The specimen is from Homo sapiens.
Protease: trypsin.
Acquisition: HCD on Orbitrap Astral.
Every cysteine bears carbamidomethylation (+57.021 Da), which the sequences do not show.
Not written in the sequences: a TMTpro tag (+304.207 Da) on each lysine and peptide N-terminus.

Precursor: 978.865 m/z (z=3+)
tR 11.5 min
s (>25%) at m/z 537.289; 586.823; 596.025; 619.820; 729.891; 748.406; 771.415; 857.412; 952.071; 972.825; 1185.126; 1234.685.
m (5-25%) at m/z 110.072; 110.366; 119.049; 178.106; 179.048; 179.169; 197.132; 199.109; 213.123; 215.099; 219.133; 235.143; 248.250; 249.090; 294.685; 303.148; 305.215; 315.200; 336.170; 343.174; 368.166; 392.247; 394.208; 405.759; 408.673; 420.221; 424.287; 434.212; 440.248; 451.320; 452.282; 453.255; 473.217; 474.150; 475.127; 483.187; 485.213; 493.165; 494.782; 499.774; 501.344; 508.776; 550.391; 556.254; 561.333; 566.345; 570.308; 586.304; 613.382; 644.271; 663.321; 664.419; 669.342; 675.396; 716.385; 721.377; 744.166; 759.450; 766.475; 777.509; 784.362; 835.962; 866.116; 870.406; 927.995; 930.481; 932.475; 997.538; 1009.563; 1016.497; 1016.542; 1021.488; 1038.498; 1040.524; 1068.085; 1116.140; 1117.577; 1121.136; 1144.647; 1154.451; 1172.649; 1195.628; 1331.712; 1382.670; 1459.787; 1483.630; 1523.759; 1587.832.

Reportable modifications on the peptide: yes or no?
No modification to report.

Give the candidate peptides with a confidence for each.
#1 SITCIHGVWTQLPQCVAIDK (0.99)

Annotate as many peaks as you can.
- Imm-H, 110.072
- whole tag, 305.215
- internal GVW, 343.174
- b1, 392.247
- internal TQLP, 440.248
- y1, 451.320
- b6-H2O++, 499.774
- b6++, 508.776
- b7++, 537.289
- internal PQCVA, 556.254
- y2, 566.345
- b8++, 586.823
- internal PQCVAI, 669.342
- b10-H2O++, 721.377
- y10-NH3++, 729.891
- b4-H2O, 748.406
- y6, 1009.563
- b6, 1016.542
- a8, 1144.647
- b8, 1172.649
- b18++, 1185.126
- y8, 1234.685
- b10, 1459.787
- b11, 1587.832

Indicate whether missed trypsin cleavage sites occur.
No, none.

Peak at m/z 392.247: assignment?
m/z 392.247 is labelled b1, which refers to the first residue (S), charge 1+.

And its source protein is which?
Complement factor H (CFH, P08603), residues 730 to 749.

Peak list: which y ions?
y1, y2, y6 and y8.